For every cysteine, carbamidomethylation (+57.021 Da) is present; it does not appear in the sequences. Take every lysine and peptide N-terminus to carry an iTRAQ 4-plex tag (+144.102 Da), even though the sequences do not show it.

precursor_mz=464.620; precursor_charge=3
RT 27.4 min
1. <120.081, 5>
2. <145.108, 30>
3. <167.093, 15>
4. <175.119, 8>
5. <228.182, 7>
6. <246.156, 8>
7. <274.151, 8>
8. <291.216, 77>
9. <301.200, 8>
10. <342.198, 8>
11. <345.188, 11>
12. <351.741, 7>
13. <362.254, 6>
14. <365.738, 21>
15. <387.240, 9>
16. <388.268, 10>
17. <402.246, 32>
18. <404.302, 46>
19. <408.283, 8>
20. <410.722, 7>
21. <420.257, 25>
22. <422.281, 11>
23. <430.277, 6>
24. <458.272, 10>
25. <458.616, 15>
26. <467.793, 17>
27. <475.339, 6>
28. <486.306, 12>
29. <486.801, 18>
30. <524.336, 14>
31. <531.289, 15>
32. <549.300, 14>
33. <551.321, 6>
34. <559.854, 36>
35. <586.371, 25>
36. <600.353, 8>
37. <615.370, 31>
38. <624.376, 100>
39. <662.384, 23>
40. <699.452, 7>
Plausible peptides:
1. EALKLEEK | 0.99
Formula: C54[13C]9H110N13[15N]3O18
Backbone bonds with an ion: 7 of 7
Source protein: Complement C3 (C3, P01024)
Order not fixed by the main ion series: none
Annotation:
1. <120.081, 5> [n/a]
2. <145.108, 30> [cleaved tag]
3. <167.093, 15> [n/a]
4. <175.119, 8> [n/a]
5. <228.182, 7> [n/a]
6. <246.156, 8> [a1]
7. <274.151, 8> [b1]
8. <291.216, 77> [y1]
9. <301.200, 8> [n/a]
10. <342.198, 8> [n/a]
11. <345.188, 11> [b2]
12. <351.741, 7> [n/a]
13. <362.254, 6> [n/a]
14. <365.738, 21> [b4²⁺]
15. <387.240, 9> [n/a]
16. <388.268, 10> [n/a]
17. <402.246, 32> [y2-H2O]
18. <404.302, 46> [n/a]
19. <408.283, 8> [n/a]
20. <410.722, 7> [n/a]
21. <420.257, 25> [y2]
22. <422.281, 11> [b5²⁺]
23. <430.277, 6> [a3]
24. <458.272, 10> [b3]
25. <458.616, 15> [precursor-H2O³⁺]
26. <467.793, 17> [y5²⁺]
27. <475.339, 6> [n/a]
28. <486.306, 12> [n/a]
29. <486.801, 18> [b6²⁺]
30. <524.336, 14> [y6²⁺]
31. <531.289, 15> [y3-H2O]
32. <549.300, 14> [y3]
33. <551.321, 6> [b7²⁺]
34. <559.854, 36> [y7²⁺]
35. <586.371, 25> [n/a]
36. <600.353, 8> [n/a]
37. <615.370, 31> [n/a]
38. <624.376, 100> [n/a]
39. <662.384, 23> [y4]
40. <699.452, 7> [n/a]

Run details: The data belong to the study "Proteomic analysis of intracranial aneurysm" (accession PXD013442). The sample under study is from Homo sapiens. Enzyme used for proteolysis: trypsin. Acquisition: HCD on LTQ Orbitrap.